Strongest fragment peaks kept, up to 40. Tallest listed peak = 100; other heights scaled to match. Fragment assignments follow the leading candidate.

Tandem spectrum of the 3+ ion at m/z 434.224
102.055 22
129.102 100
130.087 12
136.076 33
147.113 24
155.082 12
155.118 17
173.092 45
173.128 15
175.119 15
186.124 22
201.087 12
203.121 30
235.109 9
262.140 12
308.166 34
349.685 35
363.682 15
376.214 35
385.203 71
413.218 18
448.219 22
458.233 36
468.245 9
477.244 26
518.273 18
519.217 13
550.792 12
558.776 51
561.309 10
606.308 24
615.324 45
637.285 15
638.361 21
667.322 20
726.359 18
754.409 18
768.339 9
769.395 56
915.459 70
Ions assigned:
- y1-H2O, 129.102
- y7, 915.459
- a2, 173.092
- y7^2+, 458.233
- y10-H2O^2+, 606.308
- y1, 147.113
- y3, 448.219
- imm. E, 102.055
- y9^2+, 550.792
- b2, 201.087
- y1-NH3, 130.087
- y2, 262.140
- y4, 561.309
- internal PEQI, 468.245
First choice: AEGKPEQIWDK
Estimated confidence: very strong, 99%
Not ruled out: none close
Formula: C58H89N15O19; Monoisotopic mass: 1299.6459 Da; Explained intensity: 38%; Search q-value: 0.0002; Protein match: Elongation factor Ts (tsf, F0RC27); Residues: 255-265; Species: Cellulophaga lytica; Observed mass: 1299.650 Da; Order taken from the database: A1-E2, G3-K4, P5-Q7

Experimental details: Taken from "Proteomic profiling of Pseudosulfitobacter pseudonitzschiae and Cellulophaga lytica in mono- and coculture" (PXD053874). Organisms in this study: Cellulophaga lytica and Pseudosulfitobacter pseudonitzschiae. Recorded for this sample: material: cells from agar colonies; medium: RMAR agar (1.2% agar). Protein digestion was performed with trypsin. The instrument in this experiment was Orbitrap Exploris 480; ions were fragmented by HCD.